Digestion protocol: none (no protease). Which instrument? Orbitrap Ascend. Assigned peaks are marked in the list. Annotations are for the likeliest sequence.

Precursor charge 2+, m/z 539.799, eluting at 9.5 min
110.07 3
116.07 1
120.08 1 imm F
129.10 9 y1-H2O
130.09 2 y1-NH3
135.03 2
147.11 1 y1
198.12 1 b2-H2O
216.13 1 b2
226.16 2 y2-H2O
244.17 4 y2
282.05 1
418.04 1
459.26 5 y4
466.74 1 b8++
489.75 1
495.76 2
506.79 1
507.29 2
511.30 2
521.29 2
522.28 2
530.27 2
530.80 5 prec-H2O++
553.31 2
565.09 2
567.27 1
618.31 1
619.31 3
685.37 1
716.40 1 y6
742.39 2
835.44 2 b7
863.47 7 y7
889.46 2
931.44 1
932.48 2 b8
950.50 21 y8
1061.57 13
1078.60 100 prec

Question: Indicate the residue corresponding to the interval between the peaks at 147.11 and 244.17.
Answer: Measured gap 97.06 versus residue mass 97.05: a match to proline (P).

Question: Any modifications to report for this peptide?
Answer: Modifications to report: none.

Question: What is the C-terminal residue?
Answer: Lysine, i.e. K.

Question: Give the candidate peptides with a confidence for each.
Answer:
  KSFEKTNPK [confident]

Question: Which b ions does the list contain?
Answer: b2, b7 and b8.